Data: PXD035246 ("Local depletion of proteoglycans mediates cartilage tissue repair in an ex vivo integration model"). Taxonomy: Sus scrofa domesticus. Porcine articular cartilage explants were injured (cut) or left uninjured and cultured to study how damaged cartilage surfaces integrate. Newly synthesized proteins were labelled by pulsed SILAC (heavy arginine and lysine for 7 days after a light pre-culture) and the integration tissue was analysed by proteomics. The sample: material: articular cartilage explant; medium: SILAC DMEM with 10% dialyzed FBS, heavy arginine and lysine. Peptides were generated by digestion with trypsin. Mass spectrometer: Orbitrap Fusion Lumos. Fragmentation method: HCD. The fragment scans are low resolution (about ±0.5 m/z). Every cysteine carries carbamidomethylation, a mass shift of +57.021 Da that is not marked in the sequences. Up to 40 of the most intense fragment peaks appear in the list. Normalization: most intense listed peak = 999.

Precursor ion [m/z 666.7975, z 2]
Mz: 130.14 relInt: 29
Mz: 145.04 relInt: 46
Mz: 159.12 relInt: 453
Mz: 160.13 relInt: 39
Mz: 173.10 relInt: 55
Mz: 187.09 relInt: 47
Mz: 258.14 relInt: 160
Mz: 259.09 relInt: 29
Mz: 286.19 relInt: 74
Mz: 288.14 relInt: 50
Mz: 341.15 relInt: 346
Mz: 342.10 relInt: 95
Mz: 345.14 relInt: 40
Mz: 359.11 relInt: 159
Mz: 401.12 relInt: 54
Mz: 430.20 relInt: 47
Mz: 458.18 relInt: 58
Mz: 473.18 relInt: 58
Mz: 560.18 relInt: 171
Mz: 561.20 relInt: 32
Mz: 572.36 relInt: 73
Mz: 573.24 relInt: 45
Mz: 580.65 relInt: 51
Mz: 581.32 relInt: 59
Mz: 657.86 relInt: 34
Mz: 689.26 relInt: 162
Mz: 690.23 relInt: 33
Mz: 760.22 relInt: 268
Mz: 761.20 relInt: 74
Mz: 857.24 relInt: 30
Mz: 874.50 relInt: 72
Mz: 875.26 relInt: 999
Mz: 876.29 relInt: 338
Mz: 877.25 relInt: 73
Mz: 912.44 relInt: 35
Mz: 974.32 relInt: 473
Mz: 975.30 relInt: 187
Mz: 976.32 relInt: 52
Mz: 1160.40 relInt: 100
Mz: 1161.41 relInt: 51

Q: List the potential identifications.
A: ATWVDAESQCR[Label:13C(6)15N(4)]
Assignment confidence: very high, 99%

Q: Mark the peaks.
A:
875.26 y7
974.32 y8
159.12 Imm-W
341.15 b3-H2O
876.29 y7 isotope
760.22 y6
975.30 y8 isotope
560.18 y4
689.26 y5
359.11 b3
1160.40 y9
761.20 y6 isotope
458.18 b4
473.18 y3
173.10 b2
1161.41 y9 isotope
580.65 y9²⁺
430.20 a4
145.04 a2
573.24 b5
345.14 y2
657.86 precursor-H2O²⁺
690.23 y5 isotope
561.20 y4 isotope
857.24 y7-H2O

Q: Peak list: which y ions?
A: y2, y3, y4, y5, y6, y7, y8 and y9.

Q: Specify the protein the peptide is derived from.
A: Aggrecan core protein (ACAN, Q29011), residues 2243 to 2253 (not unique: other genes encoding it, 19).